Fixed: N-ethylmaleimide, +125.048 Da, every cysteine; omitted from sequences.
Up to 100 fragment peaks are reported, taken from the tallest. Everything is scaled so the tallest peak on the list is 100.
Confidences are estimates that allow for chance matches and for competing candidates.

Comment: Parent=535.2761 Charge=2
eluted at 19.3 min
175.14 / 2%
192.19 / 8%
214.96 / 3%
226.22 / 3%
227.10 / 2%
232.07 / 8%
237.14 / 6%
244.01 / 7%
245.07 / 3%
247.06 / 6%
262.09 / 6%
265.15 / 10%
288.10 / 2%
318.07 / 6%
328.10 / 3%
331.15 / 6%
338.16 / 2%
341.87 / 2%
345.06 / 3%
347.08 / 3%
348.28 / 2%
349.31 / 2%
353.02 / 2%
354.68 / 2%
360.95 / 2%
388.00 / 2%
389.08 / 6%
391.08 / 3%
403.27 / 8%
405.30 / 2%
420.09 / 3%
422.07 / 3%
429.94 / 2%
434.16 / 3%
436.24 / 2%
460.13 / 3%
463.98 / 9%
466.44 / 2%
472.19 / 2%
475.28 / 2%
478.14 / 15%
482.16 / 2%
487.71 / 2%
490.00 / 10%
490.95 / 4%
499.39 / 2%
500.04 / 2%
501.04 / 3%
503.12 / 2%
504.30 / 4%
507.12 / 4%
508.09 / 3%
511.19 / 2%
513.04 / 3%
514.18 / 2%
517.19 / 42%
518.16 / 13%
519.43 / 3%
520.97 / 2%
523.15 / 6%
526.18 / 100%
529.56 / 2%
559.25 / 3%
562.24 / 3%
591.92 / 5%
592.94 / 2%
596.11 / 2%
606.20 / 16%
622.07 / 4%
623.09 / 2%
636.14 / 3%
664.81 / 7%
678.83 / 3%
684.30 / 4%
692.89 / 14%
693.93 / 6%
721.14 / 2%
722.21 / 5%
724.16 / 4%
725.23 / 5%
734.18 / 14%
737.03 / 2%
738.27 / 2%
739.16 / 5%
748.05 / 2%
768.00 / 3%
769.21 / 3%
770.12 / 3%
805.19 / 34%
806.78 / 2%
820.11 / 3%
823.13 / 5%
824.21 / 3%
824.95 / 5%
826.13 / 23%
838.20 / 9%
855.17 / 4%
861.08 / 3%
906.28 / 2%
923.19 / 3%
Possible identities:
1. YTAQQFVGR (confident)
Modified residues: none; Chemical formula: C48H72N14O14; Calculated mass: 1068.5352 Da; Mass error: +2.2 ppm; Matched intensity: 42%; Bonds covered: 7 of 8; Measured neutral mass: 1068.538 Da; Order not shown by the fragments: G8-R9
Fragment assignments: y2 232.07; y3 331.15; y4 478.14; y5 606.20; y6 734.18; y7 805.19; y7++ 403.27; y8 906.28; b2 265.15; b4 463.98; b6 739.16; b7 838.20; b2-H2O 247.06; b3-H2O 318.07; b6-NH3 722.21; parent-H2O++ 526.18

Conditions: Proteins were digested with trypsin. The mass spectrometer used was Orbitrap Fusion Lumos, with CID as the fragmentation method. Expect fragment mass errors of up to 0.5 m/z.